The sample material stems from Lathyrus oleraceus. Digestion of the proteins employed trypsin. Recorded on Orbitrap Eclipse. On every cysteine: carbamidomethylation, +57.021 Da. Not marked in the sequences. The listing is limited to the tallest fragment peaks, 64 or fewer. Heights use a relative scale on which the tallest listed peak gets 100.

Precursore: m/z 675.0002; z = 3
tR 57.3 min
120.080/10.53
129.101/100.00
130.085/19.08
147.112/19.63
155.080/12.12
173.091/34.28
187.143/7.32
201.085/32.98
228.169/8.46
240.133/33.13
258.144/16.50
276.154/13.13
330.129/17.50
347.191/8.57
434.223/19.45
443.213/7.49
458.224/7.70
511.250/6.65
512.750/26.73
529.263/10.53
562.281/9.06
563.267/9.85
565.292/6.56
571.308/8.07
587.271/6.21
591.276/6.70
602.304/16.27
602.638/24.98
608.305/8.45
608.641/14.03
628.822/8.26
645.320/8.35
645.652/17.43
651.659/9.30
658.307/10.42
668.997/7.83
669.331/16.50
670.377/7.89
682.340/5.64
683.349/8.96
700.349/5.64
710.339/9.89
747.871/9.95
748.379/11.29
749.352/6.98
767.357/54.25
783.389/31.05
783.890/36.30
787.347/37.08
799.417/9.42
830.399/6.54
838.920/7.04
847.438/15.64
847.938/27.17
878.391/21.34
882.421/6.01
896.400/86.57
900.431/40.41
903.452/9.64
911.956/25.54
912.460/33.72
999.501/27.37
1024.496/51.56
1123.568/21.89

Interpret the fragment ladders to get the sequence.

The precursor is at m/z 675.0002, its charge is 3+, and its neutral mass is 2021.979 Da.

Stepping through the y ions from the C-terminus, beginning from water plus a proton (19.018):
y1 147.112: +128.094 = K
y2 276.154: +129.042 = E
y3 347.191: +71.037 = A
y4 434.223: +87.032 = S
y5 563.267: +129.044 = E
y6 710.339: +147.072 = F
y7 767.357: +57.018 = G
y8 896.400: +129.043 = E
y9 1024.496: +128.096 = K
y10 1123.568: +99.072 = V
Gap between the last y ion and the whole peptide (MH+): 899.42 = an unread stretch

Reading the b ions from the N-terminus, with a proton (1.007) as the start:
b2 201.085: +200.078 = perhaps A + E (order unknown)
b3 330.129: +129.044 = E
b4 458.224: +128.095 = K
b5 529.263: +71.039 = A
b6 658.307: +129.044 = E
b7 787.347: +129.040 = E
b8 900.431: +113.084 = L/I
b9 999.501: +99.070 = V

Partial sequence: <200.078>EKAEELVKEGFESAEK. Mass does not tell L from I, so L stands for either.

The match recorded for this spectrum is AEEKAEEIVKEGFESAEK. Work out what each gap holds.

200.078: AE, 200.080 by calculation
Peptide mass: 2021.979 Da (calculated).

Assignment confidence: very strong
Interpreted peaks: 120.080 (immonium F); 129.101 (y1-H2O); 130.085 (y1-NH3); 147.112 (y1); 173.091 (a2); 201.085 (b2); 228.169 (int(VK)); 258.144 (y2-H2O); 276.154 (y2); 330.129 (b3); 347.191 (y3); 434.223 (y4); 443.213 (int(AEEI)); 458.224 (b4); 511.250 (b5-H2O); 512.750 (y9 2+); 529.263 (b5); 562.281 (y10 2+); 563.267 (y5); 565.292 (y15 3+); 608.305 (y16 3+); 608.641 (y16 3+ isotope); 628.822 (b11 2+); 658.307 (b6); 668.997 (p-H2O 3+); 669.331 (p-NH3 3+); 683.349 (y12 2+); 710.339 (y6); 747.871 (y13 2+); 748.379 (y13 2+ isotope); 749.352 (y7-H2O); 767.357 (y7); 783.389 (y14 2+); 783.890 (y14 2+ isotope); 787.347 (b7); 830.399 (b15-NH3 2+); 847.438 (y15 2+); 847.938 (y15 2+ isotope); 878.391 (y8-H2O); 882.421 (b8-H2O); 896.400 (y8); 900.431 (b8); 903.452 (y16-NH3 2+); 911.956 (y16 2+); 912.460 (y16 2+ isotope); 999.501 (b9); 1024.496 (y9); 1123.568 (y10)